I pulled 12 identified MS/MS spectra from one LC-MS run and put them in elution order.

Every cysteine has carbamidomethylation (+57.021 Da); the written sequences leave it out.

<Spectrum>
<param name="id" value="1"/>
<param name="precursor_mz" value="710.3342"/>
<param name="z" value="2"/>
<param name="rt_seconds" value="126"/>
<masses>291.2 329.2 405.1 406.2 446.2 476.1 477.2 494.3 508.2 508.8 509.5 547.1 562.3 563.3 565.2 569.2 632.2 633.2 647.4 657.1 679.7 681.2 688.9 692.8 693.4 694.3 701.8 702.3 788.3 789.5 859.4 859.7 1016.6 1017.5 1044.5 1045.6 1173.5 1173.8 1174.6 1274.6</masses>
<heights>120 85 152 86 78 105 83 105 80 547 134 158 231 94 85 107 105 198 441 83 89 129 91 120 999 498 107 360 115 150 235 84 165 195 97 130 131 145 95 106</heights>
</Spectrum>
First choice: TSTDARPEGEQTK (90%)
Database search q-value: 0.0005; Species: Prymnesium parvum; Observed mass: 1418.654 Da; Stretches of unproven order: T1-D4, P7-E8, G9-E10, Q11-K13
Assignments: 702.3 [precursor-NH3²⁺], 562.3 [y5], 405.1 [b4], 788.3 [y7], 632.2 [b6], 476.1 [b5], 1044.5 [b10], 563.3 [y5 13C], 508.2 [y9²⁺]

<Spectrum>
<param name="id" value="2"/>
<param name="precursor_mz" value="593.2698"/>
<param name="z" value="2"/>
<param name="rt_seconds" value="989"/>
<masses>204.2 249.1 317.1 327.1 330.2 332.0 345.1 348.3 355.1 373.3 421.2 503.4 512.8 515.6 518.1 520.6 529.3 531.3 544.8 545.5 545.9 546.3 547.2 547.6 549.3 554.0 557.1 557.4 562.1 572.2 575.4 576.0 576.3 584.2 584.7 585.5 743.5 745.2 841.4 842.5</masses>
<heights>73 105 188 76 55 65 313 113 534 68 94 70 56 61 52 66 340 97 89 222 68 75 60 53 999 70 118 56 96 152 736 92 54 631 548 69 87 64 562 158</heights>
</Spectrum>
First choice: GTDAPPEDAANK (90%)
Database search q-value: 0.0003; Species: Prymnesium parvum; Observed mass: 1184.525 Da; Stretches of unproven order: G1-A4, P5-A9, A10-K12
Assignments: 584.2 [precursor-H2O²⁺], 841.4 [y8], 345.1 [b4], 317.1 [a4], 842.5 [y8 13C], 421.2 [y8²⁺], 327.1 [b4-H2O], 332.0 [y3]

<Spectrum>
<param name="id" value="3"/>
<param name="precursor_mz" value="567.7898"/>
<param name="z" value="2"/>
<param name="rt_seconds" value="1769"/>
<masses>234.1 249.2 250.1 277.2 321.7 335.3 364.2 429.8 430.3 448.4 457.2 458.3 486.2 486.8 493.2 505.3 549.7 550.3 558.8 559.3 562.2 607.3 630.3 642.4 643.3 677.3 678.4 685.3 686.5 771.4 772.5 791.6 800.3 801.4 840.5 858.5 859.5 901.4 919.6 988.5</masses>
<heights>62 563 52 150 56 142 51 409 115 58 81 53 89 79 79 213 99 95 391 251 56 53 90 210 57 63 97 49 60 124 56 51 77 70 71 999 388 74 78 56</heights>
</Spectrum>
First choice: YLSEHGITSK (99%)
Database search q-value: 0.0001; Species: Prymnesium parvum; Observed mass: 1133.565 Da; Stretches of unproven order: none
Assignments: 858.5 [y8], 249.2 [a2], 429.8 [y8²⁺], 558.8 [precursor-H2O²⁺], 859.5 [y8 13C], 505.3 [y5], 642.4 [y6], 277.2 [b2], 335.3 [y3], 771.4 [y7], 430.3 [y4-H2O], 630.3 [b5], 486.2 [y9²⁺], 493.2 [b4], 800.3 [b7], 901.4 [b8], 840.5 [y8-H2O], 234.1 [y2], 448.4 [y4], 643.3 [y6 13C], 988.5 [b9], 321.7 [y6²⁺], 772.5 [y7 13C], 364.2 [b3]

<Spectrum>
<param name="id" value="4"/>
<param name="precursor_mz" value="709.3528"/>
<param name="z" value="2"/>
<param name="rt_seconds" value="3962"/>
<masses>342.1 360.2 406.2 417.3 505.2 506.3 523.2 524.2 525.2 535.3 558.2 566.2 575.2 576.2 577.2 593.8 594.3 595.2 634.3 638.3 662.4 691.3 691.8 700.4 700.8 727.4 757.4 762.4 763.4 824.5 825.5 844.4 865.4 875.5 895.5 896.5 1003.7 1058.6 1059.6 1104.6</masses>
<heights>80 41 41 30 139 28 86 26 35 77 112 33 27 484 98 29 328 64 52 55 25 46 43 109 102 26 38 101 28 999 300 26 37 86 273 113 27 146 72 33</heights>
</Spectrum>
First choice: SGSGAYAPPNVLER (90%)
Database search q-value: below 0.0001; Species: Prymnesium parvum; Observed mass: 1416.691 Da; Stretches of unproven order: S1-S3, G4-A5, P9-V11, L12-R14
Assignments: 824.5 [y7], 576.2 [b7-H2O], 594.3 [b7], 825.5 [y7 13C], 895.5 [y8], 1058.6 [y9], 505.2 [b6-H2O], 896.5 [y8 13C], 700.4 [precursor-H2O²⁺], 577.2 [b7-H2O 13C], 523.2 [b6], 342.1 [b5-H2O], 1059.6 [y9 13C], 595.2 [b7 13C], 691.3 [b8], 360.2 [b5], 566.2 [a7], 417.3 [y3], 593.8 [y11²⁺], 506.3 [b6-H2O 13C], 727.4 [y6], 524.2 [b6 13C]

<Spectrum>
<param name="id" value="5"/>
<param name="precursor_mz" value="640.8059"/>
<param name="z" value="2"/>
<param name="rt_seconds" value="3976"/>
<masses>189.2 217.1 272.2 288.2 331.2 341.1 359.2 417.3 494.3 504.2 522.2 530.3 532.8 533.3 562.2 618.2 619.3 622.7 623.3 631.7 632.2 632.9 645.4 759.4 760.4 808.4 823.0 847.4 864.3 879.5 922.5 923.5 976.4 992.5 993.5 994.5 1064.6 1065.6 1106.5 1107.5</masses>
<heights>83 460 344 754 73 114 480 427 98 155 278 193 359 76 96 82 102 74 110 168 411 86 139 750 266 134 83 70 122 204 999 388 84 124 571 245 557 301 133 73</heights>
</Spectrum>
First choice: SEAAYNDLELR (99%)
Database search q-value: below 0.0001; Species: Prymnesium parvum; Observed mass: 1279.597 Da; Stretches of unproven order: S1-E2, E9-L10
Assignments: 922.5 [y7], 288.2 [b3 or y2], 759.4 [y6], 993.5 [y8], 1064.6 [y9], 359.2 [b4], 217.1 [b2], 417.3 [y3], 632.2 [precursor-H2O²⁺], 923.5 [y7 13C], 532.8 [y9²⁺], 1065.6 [y9 13C], 522.2 [b5], 760.4 [y6 13C], 994.5 [y8 13C], 530.3 [y4], 504.2 [b5-H2O], 645.4 [y5], 1106.5 [b10], 864.3 [b8], 341.1 [b4-H2O], 619.3 [b6-NH3], 494.3 [a5], 976.4 [b9-NH3], 189.2 [a2], 618.2 [b6-H2O], 1107.5 [b10 13C], 331.2 [a4], 847.4 [b8-NH3]

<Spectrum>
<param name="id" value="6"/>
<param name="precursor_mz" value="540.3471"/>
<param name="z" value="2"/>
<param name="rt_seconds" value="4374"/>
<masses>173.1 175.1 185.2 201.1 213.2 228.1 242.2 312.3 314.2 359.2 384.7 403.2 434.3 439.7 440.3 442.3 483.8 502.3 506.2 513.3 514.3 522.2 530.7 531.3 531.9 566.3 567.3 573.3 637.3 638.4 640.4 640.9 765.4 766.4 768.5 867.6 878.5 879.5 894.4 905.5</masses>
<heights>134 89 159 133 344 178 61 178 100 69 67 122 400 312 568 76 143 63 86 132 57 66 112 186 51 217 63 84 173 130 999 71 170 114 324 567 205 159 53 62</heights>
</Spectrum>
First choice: VIVQPALAIR (99%)
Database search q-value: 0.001; Species: Prymnesium parvum; Observed mass: 1078.680 Da; Stretches of unproven order: V1-I2, P5-L7, A8-I9
Assignments: 640.4 [y6], 440.3 [b4], 867.6 [y8], 434.3 [y8²⁺], 213.2 [b2], 768.5 [y7], 531.3 [precursor-H2O²⁺], 312.3 [b3], 185.2 [a2], 175.1 [y1], 359.2 [y3], 384.7 [y7²⁺], 905.5 [b9]

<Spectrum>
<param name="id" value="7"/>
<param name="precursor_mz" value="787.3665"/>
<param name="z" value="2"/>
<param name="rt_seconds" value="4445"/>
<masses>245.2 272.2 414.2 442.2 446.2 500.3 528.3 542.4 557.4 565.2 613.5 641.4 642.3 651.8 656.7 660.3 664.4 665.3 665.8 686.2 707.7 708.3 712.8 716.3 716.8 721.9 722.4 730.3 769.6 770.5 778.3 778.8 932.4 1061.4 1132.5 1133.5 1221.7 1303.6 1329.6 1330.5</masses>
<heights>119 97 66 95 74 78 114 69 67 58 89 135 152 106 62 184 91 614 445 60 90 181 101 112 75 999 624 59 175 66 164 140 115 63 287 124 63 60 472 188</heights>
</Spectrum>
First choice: AAEGIAEDGRDDEII (99%)
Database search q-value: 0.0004; Species: Prymnesium parvum; Observed mass: 1572.718 Da; Stretches of unproven order: G4-I5, D8-E13
Assignments: 721.9 [b14²⁺], 665.3 [b13²⁺], 1329.6 [b13], 1132.5 [y10], 1330.5 [b13 13C], 778.3 [precursor-H2O²⁺], 642.3 [b7], 1133.5 [y10 13C], 245.2 [y2], 932.4 [y8], 716.3 [y13²⁺], 651.8 [y12²⁺], 272.2 [b3], 442.2 [b5], 414.2 [a5], 1061.4 [y9]

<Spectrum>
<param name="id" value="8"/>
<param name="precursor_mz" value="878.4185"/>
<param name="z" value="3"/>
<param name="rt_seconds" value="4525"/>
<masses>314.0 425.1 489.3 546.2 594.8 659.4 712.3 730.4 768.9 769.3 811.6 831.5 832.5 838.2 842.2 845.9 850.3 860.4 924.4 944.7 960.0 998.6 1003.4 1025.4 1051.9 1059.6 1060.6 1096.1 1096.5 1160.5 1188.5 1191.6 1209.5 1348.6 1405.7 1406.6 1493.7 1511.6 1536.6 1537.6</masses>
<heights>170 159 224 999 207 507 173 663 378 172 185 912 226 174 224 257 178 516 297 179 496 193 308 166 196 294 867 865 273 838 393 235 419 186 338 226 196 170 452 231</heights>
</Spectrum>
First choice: EAIEANSGTCVLLSPTTNRPMDEK (90%)
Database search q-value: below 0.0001; Species: Prymnesium parvum; Observed mass: 2632.234 Da; Stretches of unproven order: E1-I3, G8-S14, T16-K24
Assignments: 546.2 [y9²⁺], 1060.6 [y19²⁺], 1096.1 [y20²⁺], 1160.5 [y21²⁺], 960.0 [y17²⁺], 1188.5 [y10], 1003.4 [y18²⁺], 594.8 [y10²⁺], 314.0 [b3], 425.1 [b4-H2O]

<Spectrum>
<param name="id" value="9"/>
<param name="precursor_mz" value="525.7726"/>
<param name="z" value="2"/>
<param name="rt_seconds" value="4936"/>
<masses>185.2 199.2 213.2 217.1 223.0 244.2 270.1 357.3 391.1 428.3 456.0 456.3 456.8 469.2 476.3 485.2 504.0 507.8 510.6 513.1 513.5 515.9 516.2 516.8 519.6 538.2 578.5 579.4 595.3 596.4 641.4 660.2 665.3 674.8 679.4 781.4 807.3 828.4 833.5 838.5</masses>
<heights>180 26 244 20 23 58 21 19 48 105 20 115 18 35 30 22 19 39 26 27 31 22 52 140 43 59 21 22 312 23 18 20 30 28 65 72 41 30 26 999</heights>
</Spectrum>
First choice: LVGWGFM[Oxidation]PK (99%)
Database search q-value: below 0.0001; Species: Prymnesium parvum; Observed mass: 1049.531 Da; Stretches of unproven order: P8-K9
Assignments: 838.5 [y7], 595.3 [y5], 213.2 [b2], 185.2 [a2], 516.8 [precursor-H2O²⁺], 456.3 [b4], 428.3 [a4], 781.4 [y6], 538.2 [y4], 244.2 [y2], 807.3 [b7], 469.2 [y8²⁺], 596.4 [y5 13C], 485.2 [a5], 270.1 [b3], 660.2 [b6]

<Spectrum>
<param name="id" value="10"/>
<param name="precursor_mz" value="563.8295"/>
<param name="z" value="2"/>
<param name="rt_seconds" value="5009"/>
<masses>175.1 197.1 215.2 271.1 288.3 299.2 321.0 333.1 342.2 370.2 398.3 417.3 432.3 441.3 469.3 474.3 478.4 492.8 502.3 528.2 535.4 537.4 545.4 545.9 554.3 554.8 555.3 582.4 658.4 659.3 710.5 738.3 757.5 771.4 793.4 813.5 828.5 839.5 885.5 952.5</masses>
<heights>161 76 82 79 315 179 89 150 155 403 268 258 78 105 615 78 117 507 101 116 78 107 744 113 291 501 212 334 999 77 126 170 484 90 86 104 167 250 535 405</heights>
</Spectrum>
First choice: AAVGAVLQELR (99%)
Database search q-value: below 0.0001; Observed mass: 1125.644 Da; Stretches of unproven order: none
Assignments: 658.4 [y5], 545.4 [y4], 469.3 [b6], 885.5 [y8], 492.8 [y9²⁺], 554.8 [precursor-H2O²⁺], 757.5 [y6], 952.5 [b10], 370.2 [b5], 582.4 [b7], 288.3 [y2], 417.3 [y3], 839.5 [b9], 299.2 [b4], 828.5 [y7], 175.1 [y1], 710.5 [b8], 528.2 [y4-NH3 or y10²⁺], 441.3 [a6], 659.3 [y5 13C]

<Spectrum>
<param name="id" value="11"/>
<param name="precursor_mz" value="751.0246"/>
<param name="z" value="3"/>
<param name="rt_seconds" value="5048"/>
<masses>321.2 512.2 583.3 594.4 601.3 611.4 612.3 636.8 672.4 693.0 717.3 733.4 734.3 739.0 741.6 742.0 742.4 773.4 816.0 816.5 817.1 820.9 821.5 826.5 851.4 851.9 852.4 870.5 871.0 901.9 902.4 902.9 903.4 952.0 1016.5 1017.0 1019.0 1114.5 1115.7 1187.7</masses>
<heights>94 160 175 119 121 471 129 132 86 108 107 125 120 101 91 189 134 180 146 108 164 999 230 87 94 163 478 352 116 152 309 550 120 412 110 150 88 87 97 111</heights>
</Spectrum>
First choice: YGGAYVPIDLCTDPKPDVDR (90%)
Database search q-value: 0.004; Species: Prymnesium parvum; Observed mass: 2250.052 Da; Stretches of unproven order: Y1-G2, G3-A4, P7-I8, D9-D13, P14-K15, P16-R20
Assignments: 820.9 [y14²⁺], 611.4 [b6], 952.0 [y16²⁺], 870.5 [y15²⁺], 821.5 [b8], 583.3 [y5-H2O or a6], 817.1 [b15-H2O²⁺], 512.2 [b5], 612.3 [b6 13C], 601.3 [y5], 1016.5 [y18²⁺], 321.2 [a4], 826.5 [y7]

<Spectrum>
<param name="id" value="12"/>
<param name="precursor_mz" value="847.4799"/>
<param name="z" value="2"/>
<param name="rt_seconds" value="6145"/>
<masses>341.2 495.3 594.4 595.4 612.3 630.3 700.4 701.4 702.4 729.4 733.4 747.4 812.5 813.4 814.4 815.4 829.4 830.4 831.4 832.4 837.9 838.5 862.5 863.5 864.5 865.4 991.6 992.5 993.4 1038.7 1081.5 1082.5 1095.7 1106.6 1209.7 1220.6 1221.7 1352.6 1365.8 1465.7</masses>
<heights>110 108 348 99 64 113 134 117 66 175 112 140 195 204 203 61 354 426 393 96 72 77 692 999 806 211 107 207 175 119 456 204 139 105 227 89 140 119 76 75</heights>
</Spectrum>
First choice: TVQGVNGPLVVLENVR (90%)
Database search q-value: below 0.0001; Species: Prymnesium parvum; Observed mass: 1692.945 Da; Stretches of unproven order: T1-V2, G4-V5, P8-V10, L12-R16
Assignments: 1209.7 [y11], 729.4 [y6], 747.4 [y14²⁺], 1095.7 [y10], 1038.7 [y9], 630.3 [y5], 1365.8 [y13], 612.3 [y5-H2O]

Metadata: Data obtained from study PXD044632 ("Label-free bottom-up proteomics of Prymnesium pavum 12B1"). Sample source (organism): Prymnesium parvum. Lyophilized cells lysed in urea/SDS buffer, sonicated, reduced (DTT), alkylated (IAA), trypsin digested; nanoLC C18 (150 mm) 183-min gradient, Orbitrap Fusion positive mode, data-dependent HCD with ion-trap MS2. Recorded for this sample: strain: 12B1; material: lyophilized cell pellet; extract: tryptic peptides (urea/SDS lysate). For digestion, trypsin was used. Fragmentation: CID; instrument: Orbitrap Fusion. Fragment m/z values are accurate only to about 0.5.